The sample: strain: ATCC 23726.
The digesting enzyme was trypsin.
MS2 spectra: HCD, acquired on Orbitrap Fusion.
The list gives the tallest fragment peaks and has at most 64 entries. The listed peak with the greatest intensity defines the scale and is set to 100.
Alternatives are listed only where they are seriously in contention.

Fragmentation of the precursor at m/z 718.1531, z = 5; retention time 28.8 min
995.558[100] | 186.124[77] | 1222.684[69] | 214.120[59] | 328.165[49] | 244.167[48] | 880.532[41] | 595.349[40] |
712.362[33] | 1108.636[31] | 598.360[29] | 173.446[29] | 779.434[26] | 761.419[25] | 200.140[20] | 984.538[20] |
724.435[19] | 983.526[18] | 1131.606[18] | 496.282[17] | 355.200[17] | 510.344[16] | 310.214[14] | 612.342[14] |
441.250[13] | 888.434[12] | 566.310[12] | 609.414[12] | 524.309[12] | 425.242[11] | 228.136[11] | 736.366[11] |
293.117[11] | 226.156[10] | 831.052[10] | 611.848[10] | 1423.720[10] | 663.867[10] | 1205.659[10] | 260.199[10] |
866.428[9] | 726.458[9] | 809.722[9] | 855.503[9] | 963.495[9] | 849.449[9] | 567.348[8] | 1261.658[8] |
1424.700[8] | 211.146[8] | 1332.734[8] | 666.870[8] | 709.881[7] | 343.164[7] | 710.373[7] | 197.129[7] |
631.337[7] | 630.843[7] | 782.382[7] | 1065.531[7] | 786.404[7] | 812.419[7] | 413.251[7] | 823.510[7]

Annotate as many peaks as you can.
244.167 (y2+); 598.360 (y5+); 726.458 (y6+); 855.503 (y7+); 984.538 (y8+); 1131.606 (y9+); 566.310 (y9++); 1423.720 (y11+); 712.362 (y11++); 812.419 (y13++); 831.052 (y20+++); 197.129 (b2+); 310.214 (b3+); 524.309 (b5+); 595.349 (b6+); 779.434 (b8+); 983.526 (b10+); 226.156 (y2-H2O+); 355.200 (y3-H2O+); 761.419 (b8-H2O+); 425.242 (internal-PLVD); 496.282 (internal-PLVDA)

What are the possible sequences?
VPLVDAPSFGIM(+15.99)NTKDDM(+15.99)SIYEFEEKPKEPK (0.99)

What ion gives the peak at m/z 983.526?
For m/z 983.526, the assignment is b10+: the first 10 residues (VPLVDAPSFG), charge 1+.

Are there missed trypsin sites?
n = 2; after K15 and K28.